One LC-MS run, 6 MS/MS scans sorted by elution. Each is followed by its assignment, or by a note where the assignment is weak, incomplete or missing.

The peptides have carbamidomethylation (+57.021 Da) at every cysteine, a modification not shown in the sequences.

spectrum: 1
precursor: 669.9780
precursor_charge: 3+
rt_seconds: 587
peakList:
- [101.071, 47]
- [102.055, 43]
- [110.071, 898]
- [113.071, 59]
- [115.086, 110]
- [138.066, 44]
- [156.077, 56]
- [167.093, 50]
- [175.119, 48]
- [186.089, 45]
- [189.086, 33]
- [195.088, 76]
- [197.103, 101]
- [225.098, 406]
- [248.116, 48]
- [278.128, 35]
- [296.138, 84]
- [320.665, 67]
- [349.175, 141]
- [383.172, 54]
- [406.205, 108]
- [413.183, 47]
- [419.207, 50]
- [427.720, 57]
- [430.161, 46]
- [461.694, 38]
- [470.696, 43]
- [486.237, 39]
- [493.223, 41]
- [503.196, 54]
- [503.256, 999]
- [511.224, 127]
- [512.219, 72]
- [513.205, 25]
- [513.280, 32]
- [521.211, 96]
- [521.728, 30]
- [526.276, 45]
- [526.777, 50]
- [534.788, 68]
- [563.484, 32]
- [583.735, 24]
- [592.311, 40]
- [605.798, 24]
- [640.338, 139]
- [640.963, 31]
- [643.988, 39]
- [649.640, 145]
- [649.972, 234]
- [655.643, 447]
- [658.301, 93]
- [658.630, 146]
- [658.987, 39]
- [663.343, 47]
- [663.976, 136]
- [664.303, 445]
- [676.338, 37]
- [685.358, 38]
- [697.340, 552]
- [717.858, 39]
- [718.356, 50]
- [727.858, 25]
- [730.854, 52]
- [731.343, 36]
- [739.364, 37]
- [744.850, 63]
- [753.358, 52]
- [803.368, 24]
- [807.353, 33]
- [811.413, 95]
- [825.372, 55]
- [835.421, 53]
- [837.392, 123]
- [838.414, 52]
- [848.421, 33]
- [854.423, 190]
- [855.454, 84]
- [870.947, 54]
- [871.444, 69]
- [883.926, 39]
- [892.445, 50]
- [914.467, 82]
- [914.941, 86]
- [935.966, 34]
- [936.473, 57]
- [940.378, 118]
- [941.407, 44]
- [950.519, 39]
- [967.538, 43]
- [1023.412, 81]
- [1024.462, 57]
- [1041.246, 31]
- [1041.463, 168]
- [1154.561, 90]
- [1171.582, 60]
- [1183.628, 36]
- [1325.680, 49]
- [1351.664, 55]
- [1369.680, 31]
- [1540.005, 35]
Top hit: HSASQEGQDTIR[Deamidated]GHPGSSR [very high, 99%]
Chemical formula: C79H126N30O32
Matched peaks: 101.07 = Q immonium, 102.06 = E immonium, 110.07 = H immonium, 167.09 = internal-GH-CO, 175.12 = y_1+, 186.09 = internal-GQ, 195.09 = internal-GH, 197.10 = a_2+, 225.10 = b_2+, 278.13 = b_3-H2O+, 296.14 = b_3+, 320.67 = y_6++, 349.18 = y_7++, 383.17 = b_4+, 406.21 = y_4+, 413.18 = b_8++, 419.21 = y_8-NH3++, 427.72 = y_8++, 430.16 = internal-EGQD, 461.69 = b_9-H2O++, 470.70 = b_9++, 486.24 = y_5-NH3+, 493.22 = b_5-H2O+, 503.26 = y_5+, 511.22 = b_5+, 512.22 = b_10-H2O++, 521.21 = b_10++, 526.28 = y_10-NH3++, 526.78 = y_10-NH3++ 13C, 534.79 = y_10++, 663.98 = prec-H2O+++, 664.30 = prec-NH3+++, 697.34 = y_7+, 807.35 = b_8-H2O+, 837.39 = y_8-NH3+, 854.42 = y_8+, 940.38 = b_9+, 1023.41 = b_10-H2O+

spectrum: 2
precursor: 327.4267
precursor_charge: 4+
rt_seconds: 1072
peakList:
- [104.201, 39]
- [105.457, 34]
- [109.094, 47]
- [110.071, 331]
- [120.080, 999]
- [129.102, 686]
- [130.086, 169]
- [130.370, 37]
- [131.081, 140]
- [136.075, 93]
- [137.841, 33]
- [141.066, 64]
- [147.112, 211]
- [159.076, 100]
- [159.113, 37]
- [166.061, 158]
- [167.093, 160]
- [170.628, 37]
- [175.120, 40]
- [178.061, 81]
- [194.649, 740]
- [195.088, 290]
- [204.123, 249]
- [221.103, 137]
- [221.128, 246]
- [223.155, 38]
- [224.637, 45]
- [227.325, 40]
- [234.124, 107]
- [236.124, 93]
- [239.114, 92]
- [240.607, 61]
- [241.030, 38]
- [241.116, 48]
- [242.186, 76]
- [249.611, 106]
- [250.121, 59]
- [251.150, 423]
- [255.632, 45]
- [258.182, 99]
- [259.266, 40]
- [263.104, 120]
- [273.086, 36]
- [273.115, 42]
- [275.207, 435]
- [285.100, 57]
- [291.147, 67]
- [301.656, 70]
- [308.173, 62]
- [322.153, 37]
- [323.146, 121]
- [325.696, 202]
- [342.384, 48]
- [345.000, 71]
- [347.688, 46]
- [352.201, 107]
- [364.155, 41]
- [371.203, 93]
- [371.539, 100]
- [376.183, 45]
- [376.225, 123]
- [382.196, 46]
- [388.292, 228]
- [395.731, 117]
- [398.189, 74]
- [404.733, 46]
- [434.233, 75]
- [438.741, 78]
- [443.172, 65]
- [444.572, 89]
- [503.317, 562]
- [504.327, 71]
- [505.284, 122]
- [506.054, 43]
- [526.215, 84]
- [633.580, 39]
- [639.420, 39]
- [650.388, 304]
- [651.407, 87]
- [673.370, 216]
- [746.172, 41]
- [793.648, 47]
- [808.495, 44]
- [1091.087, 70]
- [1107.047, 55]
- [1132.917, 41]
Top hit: LHM[Oxidation]TGTFDLKK [very high, 99%]
Chemical formula: C58H95N15O17S
Matched peaks: 110.07 = H immonium, 120.08 = F immonium, 129.10 = y_1-H2O+, 130.09 = y_1-NH3+, 131.08 = internal-TG-CO, 141.07 = internal-TG-H2O, 147.11 = y_1+, 159.08 = internal-TG, 194.65 = y_3++, 223.16 = a_2+, 241.12 = b_4-H2O++, 242.19 = internal-LK, 250.12 = b_4++, 251.15 = b_2+, 258.18 = y_2-NH3+, 263.10 = internal-FD, 275.21 = y_2+, 285.10 = internal-HM[Oxidation], 325.70 = y_5++, 376.23 = y_6++, 388.29 = y_3+, 395.73 = y_7-H2O++, 398.19 = b_3+, 404.73 = y_7++, 443.17 = internal-HM[Oxidation]TG, 503.32 = y_4+, 650.39 = y_5+

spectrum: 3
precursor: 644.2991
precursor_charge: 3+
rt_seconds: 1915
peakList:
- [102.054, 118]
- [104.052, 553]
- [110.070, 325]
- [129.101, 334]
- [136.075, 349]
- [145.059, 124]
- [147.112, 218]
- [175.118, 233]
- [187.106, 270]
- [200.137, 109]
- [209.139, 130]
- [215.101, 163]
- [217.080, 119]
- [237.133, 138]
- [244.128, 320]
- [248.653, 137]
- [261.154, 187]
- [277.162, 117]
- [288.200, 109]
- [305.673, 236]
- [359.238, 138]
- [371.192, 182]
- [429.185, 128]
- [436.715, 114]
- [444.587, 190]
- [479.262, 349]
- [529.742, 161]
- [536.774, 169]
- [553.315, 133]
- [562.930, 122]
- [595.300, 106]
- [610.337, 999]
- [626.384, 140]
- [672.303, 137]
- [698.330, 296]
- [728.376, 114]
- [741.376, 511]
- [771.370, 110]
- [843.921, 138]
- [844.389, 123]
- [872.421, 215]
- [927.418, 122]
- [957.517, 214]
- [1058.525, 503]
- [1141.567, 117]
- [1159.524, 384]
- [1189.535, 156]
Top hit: SGVYQHVTGEMMGGHAIR with an M+1 precursor [moderate, 80%]; SGVYQ[Deamidated]HVTGEMMGGHAIR [very low, 5%]
Matched peaks (best match): 102.05 = E immonium, 104.05 = M immonium, 110.07 = H immonium, 136.08 = Y immonium, 145.06 = b_2+, 175.12 = y_1+, 209.14 = internal-HV-CO, 237.13 = internal-HV, 244.13 = b_3+, 248.65 = y_4++, 277.16 = y_5++, 288.20 = y_2+, 305.67 = y_6++, 359.24 = y_3+, 371.19 = y_7++, 429.19 = internal-YQH, 436.72 = b_8++, 479.26 = y_4-NH3+, 529.74 = b_10++, 553.32 = y_5+, 562.93 = y_15+++, 610.34 = y_6+, 672.30 = b_6+, 698.33 = y_13++, 741.38 = y_7+, 771.37 = b_7+, 872.42 = b_8+, 1159.52 = y_11+, 1189.54 = b_11+

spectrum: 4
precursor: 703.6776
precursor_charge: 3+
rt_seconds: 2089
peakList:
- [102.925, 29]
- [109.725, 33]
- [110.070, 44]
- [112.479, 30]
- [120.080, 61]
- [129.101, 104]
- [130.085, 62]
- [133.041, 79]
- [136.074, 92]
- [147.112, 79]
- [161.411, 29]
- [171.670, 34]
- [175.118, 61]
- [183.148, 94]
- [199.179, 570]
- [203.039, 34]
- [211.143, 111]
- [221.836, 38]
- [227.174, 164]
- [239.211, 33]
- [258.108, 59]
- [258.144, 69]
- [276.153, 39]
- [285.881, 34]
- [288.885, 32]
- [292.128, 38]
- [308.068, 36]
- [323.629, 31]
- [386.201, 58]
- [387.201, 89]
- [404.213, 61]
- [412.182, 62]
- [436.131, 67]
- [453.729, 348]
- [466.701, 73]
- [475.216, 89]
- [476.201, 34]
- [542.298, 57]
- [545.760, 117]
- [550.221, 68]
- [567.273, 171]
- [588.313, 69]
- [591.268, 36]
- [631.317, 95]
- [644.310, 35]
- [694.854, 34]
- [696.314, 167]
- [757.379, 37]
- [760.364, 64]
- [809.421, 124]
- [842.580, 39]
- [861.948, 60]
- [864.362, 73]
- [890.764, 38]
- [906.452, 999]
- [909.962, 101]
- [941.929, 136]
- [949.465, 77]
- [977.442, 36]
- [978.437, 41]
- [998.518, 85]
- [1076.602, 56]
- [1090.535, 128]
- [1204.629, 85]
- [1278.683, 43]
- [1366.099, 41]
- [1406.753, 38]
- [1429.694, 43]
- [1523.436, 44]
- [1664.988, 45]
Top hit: IICM[Oxidation]GAKENGLPLEYQEK [very high, 99%]
Chemical formula: C91H149N23O30S2
Matched peaks: 129.10 = y_1-H2O+, 130.09 = y_1-NH3+, 133.04 = C(cam) immonium, 136.07 = Y immonium, 147.11 = y_1+, 183.15 = internal-LP-CO, 199.18 = a_2+, 211.14 = internal-LP, 227.17 = b_2+, 258.11 = internal-QE, 258.14 = y_2-H2O+, 276.15 = y_2+, 292.13 = internal-YQ, 308.07 = internal-CM[Oxidation], 386.20 = y_3-H2O+, 387.20 = b_3+, 404.21 = y_3+, 436.13 = internal-CM[Oxidation]GA, 453.73 = y_7++, 567.27 = y_4+, 696.31 = y_5+, 906.45 = y_7+, 941.93 = y_16++

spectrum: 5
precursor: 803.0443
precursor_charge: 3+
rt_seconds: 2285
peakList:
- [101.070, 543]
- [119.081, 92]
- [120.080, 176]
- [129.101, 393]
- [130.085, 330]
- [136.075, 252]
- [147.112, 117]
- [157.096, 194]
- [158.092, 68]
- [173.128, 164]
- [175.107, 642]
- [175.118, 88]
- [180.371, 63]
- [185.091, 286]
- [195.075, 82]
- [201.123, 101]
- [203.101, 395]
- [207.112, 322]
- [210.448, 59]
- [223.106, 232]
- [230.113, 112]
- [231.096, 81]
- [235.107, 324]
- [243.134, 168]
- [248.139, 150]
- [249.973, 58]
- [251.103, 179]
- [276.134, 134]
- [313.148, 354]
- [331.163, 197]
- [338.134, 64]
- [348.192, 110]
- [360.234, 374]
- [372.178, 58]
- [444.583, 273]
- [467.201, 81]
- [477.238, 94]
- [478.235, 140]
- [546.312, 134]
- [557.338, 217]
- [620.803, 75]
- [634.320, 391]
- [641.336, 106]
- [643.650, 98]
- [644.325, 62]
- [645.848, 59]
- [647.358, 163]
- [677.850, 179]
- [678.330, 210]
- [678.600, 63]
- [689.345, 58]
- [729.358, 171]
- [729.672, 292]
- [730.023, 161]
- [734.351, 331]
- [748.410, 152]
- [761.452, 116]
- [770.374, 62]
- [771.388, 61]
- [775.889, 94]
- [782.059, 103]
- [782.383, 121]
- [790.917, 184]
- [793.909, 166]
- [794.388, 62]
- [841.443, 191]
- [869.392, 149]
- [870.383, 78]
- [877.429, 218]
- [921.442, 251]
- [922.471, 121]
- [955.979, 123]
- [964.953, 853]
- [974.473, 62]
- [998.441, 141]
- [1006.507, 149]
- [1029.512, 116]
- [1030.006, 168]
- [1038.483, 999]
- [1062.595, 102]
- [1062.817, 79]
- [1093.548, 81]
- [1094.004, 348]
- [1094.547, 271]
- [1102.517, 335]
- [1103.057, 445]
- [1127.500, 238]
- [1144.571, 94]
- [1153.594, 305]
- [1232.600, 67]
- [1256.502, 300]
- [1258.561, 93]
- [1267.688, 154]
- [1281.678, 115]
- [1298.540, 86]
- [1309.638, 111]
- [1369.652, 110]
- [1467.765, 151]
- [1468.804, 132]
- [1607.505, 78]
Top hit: TTQFSCTLGEKFEETTADGRK with an M+1 precursor [high, 90%]
Chemical formula: C101H160N28O38S
Matched peaks: 101.07 = Q immonium, 120.08 = F immonium, 129.10 = y_1-H2O+, 130.09 = y_1-NH3+, 147.11 = y_1+, 175.11 = a_2+, 185.09 = b_2-H2O+, 203.10 = b_2+, 313.15 = b_3-H2O+, 331.16 = b_3+, 360.23 = y_3+, 478.24 = b_4+, 641.34 = y_11++, 647.36 = y_6+, 734.35 = y_13++, 782.38 = y_14-NH3++, 877.43 = y_8+, 921.44 = y_16++, 964.95 = y_17++, 1038.48 = y_18++, 1094.00 = y_19-NH3++, 1102.52 = y_19++

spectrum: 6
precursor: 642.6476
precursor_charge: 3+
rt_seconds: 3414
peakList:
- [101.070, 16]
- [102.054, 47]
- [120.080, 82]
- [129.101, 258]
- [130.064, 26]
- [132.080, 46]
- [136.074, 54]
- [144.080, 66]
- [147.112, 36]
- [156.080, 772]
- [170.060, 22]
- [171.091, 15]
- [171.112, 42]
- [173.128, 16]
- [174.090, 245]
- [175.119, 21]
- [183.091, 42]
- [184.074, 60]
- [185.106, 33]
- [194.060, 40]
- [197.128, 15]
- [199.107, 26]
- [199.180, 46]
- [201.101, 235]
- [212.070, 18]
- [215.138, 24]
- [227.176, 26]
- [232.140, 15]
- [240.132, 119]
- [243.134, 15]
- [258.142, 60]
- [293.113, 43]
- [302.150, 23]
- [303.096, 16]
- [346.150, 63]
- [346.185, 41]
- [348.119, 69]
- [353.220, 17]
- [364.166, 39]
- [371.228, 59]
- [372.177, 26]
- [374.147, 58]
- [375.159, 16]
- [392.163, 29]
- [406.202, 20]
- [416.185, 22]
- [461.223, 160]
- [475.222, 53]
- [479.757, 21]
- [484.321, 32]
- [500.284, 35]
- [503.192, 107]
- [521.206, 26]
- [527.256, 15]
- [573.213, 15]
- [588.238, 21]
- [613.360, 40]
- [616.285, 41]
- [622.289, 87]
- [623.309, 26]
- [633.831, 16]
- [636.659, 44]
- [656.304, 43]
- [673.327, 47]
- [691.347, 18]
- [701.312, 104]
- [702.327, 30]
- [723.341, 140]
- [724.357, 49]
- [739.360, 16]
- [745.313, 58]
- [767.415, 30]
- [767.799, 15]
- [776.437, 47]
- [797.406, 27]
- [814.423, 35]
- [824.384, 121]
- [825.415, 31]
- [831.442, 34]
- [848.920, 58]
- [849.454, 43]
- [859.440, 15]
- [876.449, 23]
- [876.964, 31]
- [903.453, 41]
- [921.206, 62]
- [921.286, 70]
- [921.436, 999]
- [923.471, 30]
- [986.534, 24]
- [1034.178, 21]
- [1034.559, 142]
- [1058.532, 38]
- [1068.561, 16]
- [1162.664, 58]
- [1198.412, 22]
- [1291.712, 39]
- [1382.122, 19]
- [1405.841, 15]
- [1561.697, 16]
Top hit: [Carbamyl]-WYEIEKIPTTFENGR [very high, 99%]
Chemical formula: C88H128N22O27
Matched peaks: 102.05 = E immonium, 120.08 = F immonium, 136.07 = Y immonium, 175.12 = y_1+, 232.14 = y_2+, 346.19 = y_3+, 371.23 = internal-IEK, 372.18 = internal-EIE, 461.22 = y_8++, 475.22 = y_4+, 622.29 = y_5+, 723.34 = y_6+, 824.38 = y_7+, 848.92 = y_14++, 921.44 = y_8+

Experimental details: In terms of species, the sample is from Homo sapiens. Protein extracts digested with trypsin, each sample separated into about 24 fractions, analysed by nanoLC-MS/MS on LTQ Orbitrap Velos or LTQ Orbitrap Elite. Proteolytic enzyme: trypsin. The fragments were produced by HCD.